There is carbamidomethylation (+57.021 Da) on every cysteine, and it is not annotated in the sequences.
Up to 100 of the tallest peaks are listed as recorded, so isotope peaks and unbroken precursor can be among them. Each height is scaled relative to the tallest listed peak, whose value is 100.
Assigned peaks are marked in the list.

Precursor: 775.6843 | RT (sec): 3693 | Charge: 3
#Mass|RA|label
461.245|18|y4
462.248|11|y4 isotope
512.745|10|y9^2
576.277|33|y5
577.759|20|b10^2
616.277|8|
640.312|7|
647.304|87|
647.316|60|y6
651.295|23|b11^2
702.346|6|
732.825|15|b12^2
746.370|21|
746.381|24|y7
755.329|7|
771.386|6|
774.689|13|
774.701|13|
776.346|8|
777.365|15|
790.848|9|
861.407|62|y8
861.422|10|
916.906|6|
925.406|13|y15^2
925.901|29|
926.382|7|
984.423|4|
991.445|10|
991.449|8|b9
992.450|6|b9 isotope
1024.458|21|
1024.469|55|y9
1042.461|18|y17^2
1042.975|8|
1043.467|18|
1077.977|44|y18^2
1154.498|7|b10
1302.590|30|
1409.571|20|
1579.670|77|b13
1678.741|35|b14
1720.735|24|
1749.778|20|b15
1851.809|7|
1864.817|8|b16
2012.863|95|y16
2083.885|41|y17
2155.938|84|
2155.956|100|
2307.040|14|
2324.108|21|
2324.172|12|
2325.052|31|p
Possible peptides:
- AVAAYEDRDYFYDVADQGTR [almost certain]
Mods: none | Formula: C102H145N27O36 | Matched intensity: 54% | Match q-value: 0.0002 | Residues whose order the peaks leave open: A1-V2, E6-D9, Q17-R20

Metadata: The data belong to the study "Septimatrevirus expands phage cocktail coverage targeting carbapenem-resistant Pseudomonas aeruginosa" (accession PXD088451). The protease here was trypsin. Data acquired on timsTOF HT.